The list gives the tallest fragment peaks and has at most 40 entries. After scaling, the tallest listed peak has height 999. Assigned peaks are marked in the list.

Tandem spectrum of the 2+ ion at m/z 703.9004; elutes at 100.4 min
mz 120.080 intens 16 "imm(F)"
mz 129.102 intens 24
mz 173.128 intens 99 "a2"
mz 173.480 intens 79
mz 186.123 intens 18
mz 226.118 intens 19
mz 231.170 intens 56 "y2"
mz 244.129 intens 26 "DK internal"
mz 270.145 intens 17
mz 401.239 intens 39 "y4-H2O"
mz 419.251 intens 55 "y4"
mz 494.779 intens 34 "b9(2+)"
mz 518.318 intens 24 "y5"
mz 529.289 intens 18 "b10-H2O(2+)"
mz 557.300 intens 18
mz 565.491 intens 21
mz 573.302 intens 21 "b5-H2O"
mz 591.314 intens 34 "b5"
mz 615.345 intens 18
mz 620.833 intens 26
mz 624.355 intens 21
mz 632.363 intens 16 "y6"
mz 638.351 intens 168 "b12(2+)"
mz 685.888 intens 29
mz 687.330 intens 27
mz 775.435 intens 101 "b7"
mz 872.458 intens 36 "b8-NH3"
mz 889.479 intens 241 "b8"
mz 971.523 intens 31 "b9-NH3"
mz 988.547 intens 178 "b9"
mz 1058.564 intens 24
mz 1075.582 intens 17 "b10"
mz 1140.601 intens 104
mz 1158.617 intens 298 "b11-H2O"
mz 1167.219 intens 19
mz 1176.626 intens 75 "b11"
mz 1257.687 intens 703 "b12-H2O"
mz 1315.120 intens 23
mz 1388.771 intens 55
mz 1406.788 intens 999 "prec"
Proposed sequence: SLDKFLANVSTVL
Match probability: 0.99
Modifications: none
Theoretical neutral mass: 1405.7817 Da
Mass error: +3.2 ppm
Matched intensity: 86%
Protein match: Hemoglobin subunit alpha (HBA, P01966)
Measured neutral mass: 1405.786 Da
Order not fixed by the main ion series: S1-F5, L6-A7

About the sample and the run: The sample comes from Homo sapiens. Sample conditions: run type: fraction series; strain: SK-N-MC expressing HLA-A*02:01; material: cells; health: Ewing sarcoma; treatment: untreated; extract: HLA class I peptides (bb7.2 immunoprecipitation); fraction: 4. Prep note: protease digestion skipped. What were the spectra measured on? Orbitrap Fusion.